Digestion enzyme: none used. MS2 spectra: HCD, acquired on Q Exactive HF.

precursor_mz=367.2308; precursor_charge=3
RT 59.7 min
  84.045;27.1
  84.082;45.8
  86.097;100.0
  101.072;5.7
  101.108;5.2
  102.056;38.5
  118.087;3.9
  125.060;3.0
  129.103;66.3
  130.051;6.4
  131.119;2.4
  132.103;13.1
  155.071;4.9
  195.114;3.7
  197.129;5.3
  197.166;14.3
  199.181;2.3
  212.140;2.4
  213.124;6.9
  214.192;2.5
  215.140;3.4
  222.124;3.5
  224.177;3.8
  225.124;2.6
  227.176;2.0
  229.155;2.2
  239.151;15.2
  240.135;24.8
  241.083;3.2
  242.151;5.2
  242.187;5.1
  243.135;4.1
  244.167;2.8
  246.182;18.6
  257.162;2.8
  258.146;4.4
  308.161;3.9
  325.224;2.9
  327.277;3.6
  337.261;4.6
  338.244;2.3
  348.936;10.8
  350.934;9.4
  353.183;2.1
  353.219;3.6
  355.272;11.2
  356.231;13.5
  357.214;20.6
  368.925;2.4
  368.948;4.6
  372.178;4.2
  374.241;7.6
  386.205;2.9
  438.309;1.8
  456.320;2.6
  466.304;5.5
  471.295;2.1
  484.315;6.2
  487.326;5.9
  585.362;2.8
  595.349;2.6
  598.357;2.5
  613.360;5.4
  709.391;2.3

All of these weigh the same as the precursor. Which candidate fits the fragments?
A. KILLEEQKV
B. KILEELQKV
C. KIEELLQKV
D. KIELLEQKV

Final answer: B, KILEELQKV. Matched b and y ions per candidate: 5 for A, 9 for B, 7 for C and 5 for D.

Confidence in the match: high
Peak assignments: Imm-E-H2O (84.045), Imm-K-NH3 (84.082), Imm-L/I (86.097), Imm-Q (101.072), a1 (101.108), Imm-E (102.056), y1 (118.087), a2 (214.192), b2-H2O (224.177), y2-NH3 (229.155), b2 (242.187), y4++ (244.167), y2 (246.182), a3 (327.277), b3-H2O (337.261), b3-NH3 (338.244), b3 (355.272), y3-H2O (356.231), y3-NH3 (357.214), internal LEE (372.178), y3 (374.241), a4 (456.320), b4-H2O (466.304), b4 (484.315), y4 (487.326), a5 (585.362), b5-H2O (595.349), y5-H2O (598.357), b5 (613.360)